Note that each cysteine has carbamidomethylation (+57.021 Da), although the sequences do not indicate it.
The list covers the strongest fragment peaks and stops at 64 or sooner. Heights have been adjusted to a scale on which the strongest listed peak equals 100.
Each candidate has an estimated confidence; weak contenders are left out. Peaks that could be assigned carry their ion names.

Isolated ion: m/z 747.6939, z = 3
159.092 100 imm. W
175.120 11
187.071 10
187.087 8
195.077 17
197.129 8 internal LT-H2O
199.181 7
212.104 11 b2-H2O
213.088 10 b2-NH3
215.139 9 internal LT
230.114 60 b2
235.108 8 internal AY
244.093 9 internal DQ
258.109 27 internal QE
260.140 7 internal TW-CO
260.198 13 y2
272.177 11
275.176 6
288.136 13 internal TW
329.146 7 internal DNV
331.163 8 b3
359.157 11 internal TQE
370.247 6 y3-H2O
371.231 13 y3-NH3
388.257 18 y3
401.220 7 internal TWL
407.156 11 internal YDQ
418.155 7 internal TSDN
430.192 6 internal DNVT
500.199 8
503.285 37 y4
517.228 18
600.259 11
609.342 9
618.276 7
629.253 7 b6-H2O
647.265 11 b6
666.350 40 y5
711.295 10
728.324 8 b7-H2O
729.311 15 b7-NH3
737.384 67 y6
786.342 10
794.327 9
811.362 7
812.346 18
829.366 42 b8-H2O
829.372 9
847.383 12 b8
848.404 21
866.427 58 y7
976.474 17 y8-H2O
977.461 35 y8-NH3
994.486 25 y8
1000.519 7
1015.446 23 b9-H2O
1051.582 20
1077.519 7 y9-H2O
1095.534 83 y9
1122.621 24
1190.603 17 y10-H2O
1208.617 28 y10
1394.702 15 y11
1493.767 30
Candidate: TQTSDNVTWLTQEAYDQLK (0.99)
Calculated mass: 2240.0597 Da
Cleavages seen: 13 of 18
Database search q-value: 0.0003
Protein: Transcription elongation factor GreA (greA, A0ABY3Z1D4)
Protein positions: 2-20
Observed mass: 2240.060 Da
Residues the ladder does not order: T1-Q2, S4-N6, V7-T8, L18-K19

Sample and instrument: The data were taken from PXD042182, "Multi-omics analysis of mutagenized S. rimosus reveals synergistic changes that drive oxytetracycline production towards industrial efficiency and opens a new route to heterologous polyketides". The analysed material came from Streptomyces rimosus subsp. rimosus. For digestion, trypsin was used. Instrument = Q Exactive HF. Note that fragments of known charge are reported as if singly charged.